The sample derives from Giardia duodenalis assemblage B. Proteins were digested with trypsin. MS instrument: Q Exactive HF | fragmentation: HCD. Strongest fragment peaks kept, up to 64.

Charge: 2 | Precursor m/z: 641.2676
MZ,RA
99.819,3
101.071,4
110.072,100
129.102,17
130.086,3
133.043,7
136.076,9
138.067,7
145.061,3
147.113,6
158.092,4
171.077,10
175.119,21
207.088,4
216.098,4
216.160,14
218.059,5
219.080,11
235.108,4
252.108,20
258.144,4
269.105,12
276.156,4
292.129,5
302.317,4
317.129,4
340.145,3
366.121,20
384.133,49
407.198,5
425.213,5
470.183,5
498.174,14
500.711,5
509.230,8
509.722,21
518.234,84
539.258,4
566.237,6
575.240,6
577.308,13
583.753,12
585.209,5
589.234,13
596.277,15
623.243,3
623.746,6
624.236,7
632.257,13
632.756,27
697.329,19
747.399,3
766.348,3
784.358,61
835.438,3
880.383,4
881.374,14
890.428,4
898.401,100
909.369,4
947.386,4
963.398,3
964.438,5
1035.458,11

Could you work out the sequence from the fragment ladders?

The precursor m/z of 641.2676 at charge 2+ translates to a neutral mass of 1280.521 Da.

y series, read from the C-terminus, beginning at water plus a proton (19.018):
y1 175.119: +156.101 = R
y3 425.213: +250.094 = a gap that fits S + Y (order open)
y4 539.258: +114.045 = N
y5 596.277: +57.019 = G
y6 697.329: +101.052 = T
y7 784.358: +87.029 = S
y8 898.401: +114.043 = N
y9 1035.458: +137.057 = H
Step from the final y ion to the whole peptide (MH+): 246.07 = a gap that fits D + M (order open)

b series | from N-terminus | start H+ (1.007):
b? 384.133: +383.126 = a stretch of undetermined residues
b? 498.174: +114.041 = N
b? 585.209: +87.035 = S

Result: [gap 246.07]HNSTGN[gap 250.094]R, incomplete where a mass is shown.

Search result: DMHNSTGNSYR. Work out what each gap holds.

246.07 = DM (calculated 246.067)
250.094 = SY (calculated 250.095)
The peptide's calculated mass is 1280.520 Da.

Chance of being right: 99%
What each peak is: immonium H (110.072) | immonium Y (136.076) | y1-NH3 (158.092) | y1 (175.119) | a2 (219.080) | internal HN (252.108) | internal MH (269.105) | b3-H2O (366.121) | b3 (384.133) | y3 (425.213) | a4 (470.183) | b4 (498.174) | y9-H2O 2+ (509.230) | y9-NH3 2+ (509.722) | y9 2+ (518.234) | y4 (539.258) | y10-NH3 2+ (575.240) | y10 2+ (583.753) | b5 (585.209) | y5 (596.277) | p-H2O 2+ (632.257) | p-NH3 2+ (632.756) | y6 (697.329) | y7-H2O (766.348) | y7 (784.358) | y8-H2O (880.383) | y8-NH3 (881.374) | y8 (898.401) | y9 (1035.458)